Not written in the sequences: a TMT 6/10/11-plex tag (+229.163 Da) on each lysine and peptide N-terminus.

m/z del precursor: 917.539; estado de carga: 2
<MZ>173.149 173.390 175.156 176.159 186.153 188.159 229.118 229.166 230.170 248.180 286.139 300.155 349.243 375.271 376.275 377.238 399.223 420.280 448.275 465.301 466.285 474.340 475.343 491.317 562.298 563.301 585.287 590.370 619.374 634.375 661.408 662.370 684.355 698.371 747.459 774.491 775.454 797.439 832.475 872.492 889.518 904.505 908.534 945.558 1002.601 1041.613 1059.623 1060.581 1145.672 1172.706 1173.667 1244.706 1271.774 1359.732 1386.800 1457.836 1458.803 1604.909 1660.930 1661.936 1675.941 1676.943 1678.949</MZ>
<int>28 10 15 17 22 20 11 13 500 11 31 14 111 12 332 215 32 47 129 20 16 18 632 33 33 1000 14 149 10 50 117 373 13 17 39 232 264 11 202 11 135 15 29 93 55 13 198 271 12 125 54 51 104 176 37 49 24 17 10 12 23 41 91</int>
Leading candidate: FADVLGLDLADVK
Confidence in the match: 99%
PTMs: only the fixed ones
Formula: C79[13C]8H142N16[15N]2O24
Calculated mass: 1833.0653 Da
Share of listed intensity explained: 92%
Backbone bonds with an ion: 12 of 12
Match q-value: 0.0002
Protein match: Glycogen-binding subunit 76A (Gbs-76A, Q9VVY3)
Residues: 461-473
Observed mass: 1833.063 Da
Order not shown by the fragments: none
Peak annotations: 563.301 [b3]; 475.343 [y2]; 230.170 [tag ion]; 662.370 [b4]; 376.275 [y1]; 1060.581 [b8]; 775.454 [b5]; 774.491 [y5]; 377.238 [b1]; 832.475 [b6]; 1059.623 [y8]; 1359.732 [b11]; 590.370 [y3]; 889.518 [y6]; 448.275 [b2]; 1172.706 [y9]; 661.408 [y4]; 349.243 [a1]; 1271.774 [y10]; 945.558 [b7]; 1002.601 [y7]; 1173.667 [b9]; 1244.706 [b10]; 634.375 [a4]; 1457.836 [y12]; 420.280 [a2]; 747.459 [a5]; 1386.800 [y11]; 399.223 [ADVL internal]; 286.139 [ADV internal]; 908.534 [prec-H2O²⁺]; 1458.803 [b12]; 300.155 [DLA internal]; 1041.613 [y8-H2O]; 1145.672 [a9]; 229.118 [LD internal]; 872.492 [y6-NH3]

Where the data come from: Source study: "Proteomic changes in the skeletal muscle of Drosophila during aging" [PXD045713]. The sample analysed here came from Drosophila melanogaster. Recorded for this sample: run type: fraction series; strain: w1118; material: thorax (skeletal muscle), male; mixed conditions: age 1 week and 8 weeks; fraction: 1. Proteins were subjected to digestion with trypsin. The fragmentation method was HCD, and the measurements were made on Orbitrap Fusion.